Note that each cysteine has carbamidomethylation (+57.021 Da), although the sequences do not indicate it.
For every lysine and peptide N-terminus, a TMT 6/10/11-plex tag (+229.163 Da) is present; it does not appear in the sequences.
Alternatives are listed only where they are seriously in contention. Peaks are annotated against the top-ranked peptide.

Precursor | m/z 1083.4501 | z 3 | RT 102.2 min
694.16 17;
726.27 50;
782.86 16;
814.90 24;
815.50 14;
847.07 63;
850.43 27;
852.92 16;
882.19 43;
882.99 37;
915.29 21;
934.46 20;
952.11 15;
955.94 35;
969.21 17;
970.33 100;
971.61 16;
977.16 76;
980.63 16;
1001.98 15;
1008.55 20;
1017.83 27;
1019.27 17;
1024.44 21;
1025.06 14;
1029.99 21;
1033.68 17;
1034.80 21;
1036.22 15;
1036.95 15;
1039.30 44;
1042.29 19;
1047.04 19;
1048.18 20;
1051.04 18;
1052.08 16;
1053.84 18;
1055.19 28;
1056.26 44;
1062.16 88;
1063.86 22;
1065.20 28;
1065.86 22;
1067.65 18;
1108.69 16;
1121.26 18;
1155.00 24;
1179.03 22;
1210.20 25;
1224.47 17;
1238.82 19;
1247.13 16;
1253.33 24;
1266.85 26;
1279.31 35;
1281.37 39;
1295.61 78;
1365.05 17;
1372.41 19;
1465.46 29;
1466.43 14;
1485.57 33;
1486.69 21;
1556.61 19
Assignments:
- 1485.57: y13
- 1556.61: y14 +A
- 726.27: b10++
- 882.19: b13++ +LEA
- 1063.86: b16++ +PHE
- 1179.03: b18++ +DD
- 1279.31: b20++ +AE
- 1372.41: b22++ +GE
- 1465.46: b24++ +GE
- 977.16: b24+++
- 1039.30: b25+++ +W
- 1055.19: b16-H2O++
- 847.07: b12++ or y22+++
- 1486.69: y13 13C
Peptide: DM(ox)M(ox)ANFHLNDLEAPHEDDAEGEGEWD (confidence 0.90)
Chemical formula: C133[13C]4H195N34[15N]O53S2
Calculated mass: 3247.3185 Da
Precursor mass error: +3.1 ppm
Backbone bonds with an ion: 9 of 25
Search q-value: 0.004
Source protein: Ribosome quality control complex subunit TCF25 (TCF25, Q9BQ70)
Protein positions: 651-676
Taxon: Homo sapiens
Order taken from the database: D1-D10, L11-E12, P14-E16, A19-E20, G21-E22, G23-E24

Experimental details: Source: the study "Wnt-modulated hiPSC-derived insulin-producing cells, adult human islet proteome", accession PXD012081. Sample origin: Homo sapiens. Sample conditions: run type: fraction series; material: hiPSC-derived pancreatic endocrine cells and adult pancreatic islets (mixed in TMT pool); extract: basic pH reversed-phase peptide fraction. Proteins were proteolysed with trypsin. Tandem mass spectra were obtained on Orbitrap Fusion by means of CID fragmentation. MS2 resolution: low (0.5 m/z tolerance).